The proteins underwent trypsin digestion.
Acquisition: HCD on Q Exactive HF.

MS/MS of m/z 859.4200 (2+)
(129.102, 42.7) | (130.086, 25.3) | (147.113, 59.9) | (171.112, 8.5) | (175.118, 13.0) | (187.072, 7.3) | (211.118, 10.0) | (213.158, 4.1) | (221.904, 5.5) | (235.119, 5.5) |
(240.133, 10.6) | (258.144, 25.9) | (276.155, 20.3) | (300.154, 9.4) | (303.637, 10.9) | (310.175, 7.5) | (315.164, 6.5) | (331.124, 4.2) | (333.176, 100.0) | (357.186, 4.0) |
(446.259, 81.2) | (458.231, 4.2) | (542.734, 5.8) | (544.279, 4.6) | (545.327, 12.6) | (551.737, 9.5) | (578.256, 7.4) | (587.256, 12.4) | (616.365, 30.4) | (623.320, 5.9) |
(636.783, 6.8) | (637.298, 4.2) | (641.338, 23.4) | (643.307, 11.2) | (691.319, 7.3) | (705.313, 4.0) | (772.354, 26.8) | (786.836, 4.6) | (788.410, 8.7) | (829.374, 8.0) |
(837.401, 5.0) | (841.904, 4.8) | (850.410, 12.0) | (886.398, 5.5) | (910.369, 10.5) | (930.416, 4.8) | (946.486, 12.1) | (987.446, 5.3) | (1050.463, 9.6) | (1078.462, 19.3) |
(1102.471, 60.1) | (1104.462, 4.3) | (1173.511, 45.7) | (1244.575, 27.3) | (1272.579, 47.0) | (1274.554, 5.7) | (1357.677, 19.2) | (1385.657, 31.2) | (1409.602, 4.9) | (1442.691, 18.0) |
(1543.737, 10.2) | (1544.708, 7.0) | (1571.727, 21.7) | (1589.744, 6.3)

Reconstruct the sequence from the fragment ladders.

Precursor (2+) at m/z 859.4200: neutral mass 1716.825 Da.

y series, read from the C-terminus, starting from water plus a proton (19.018):
y1 147.113: +128.095 = K
y2 276.155: +129.042 = E
y3 333.176: +57.021 = G
y4 446.259: +113.083 = L/I
y5 545.327: +99.068 = V
y6 616.365: +71.038 = A
y8 788.410: +172.045 = tentatively D + G, order unknown
y10 946.486: +158.076 = tentatively A + S, or G + T, order unknown
Between the last y ion and the whole peptide (MH+): 771.35 = residues not identified by this step

b series, read from the N-terminus, starting from a proton (1.007):
b? 357.186: +356.179 = residues not identified by this step
b? 458.231: +101.045 = T
b? 643.307: +185.076 = tentatively A + N, or G + Q, order unknown
b? 772.354: +129.047 = E
b? 829.374: +57.020 = G
b? 930.416: +101.042 = T
b? 987.446: +57.030 = G
b? 1102.471: +115.025 = D
b? 1173.511: +71.040 = A
b? 1272.579: +99.068 = V
b? 1385.657: +113.078 = L/I
b? 1442.691: +57.034 = G
b? 1571.727: +129.036 = E
MH+ minus water minus the last b ion: 128.10 = K

These singly charged ions give only part of the sequence: <356.179>T<185.076>EGTGDAVLGEK. Any L could be I.

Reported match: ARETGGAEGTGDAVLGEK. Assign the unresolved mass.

356.179: ARE, 356.181 by calculation
185.076: GGA, 185.080 by calculation
Calculated mass 1716.828 Da; observed 1716.825 Da.

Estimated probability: 0.99
Peak identities: 129.10: y1-H2O; 130.09: y1-NH3; 147.11: y1; 171.11: int AV; 187.07: int EG; 211.12: b2-NH3; 213.16: int VL; 258.14: y2-H2O; 276.16: y2; 300.15: int LGE; 315.16: y3-H2O; 331.12: int GTGD; 333.18: y3; 357.19: b3; 446.26: y4; 458.23: b4; 542.73: b12-H2O(2+); 545.33: y5; 551.74: b12(2+); 578.26: b13-H2O(2+); 587.26: b13(2+); 616.37: y6; 636.78: b14(2+); 643.31: b7; 772.35: b8; 788.41: y8; 829.37: b9; 850.41: p-H2O(2+); 930.42: b10; 946.49: y10; 987.45: b11; 1102.47: b12; 1173.51: b13; 1244.58: a14; 1272.58: b14; 1385.66: b15; 1442.69: b16; 1543.74: a17; 1571.73: b17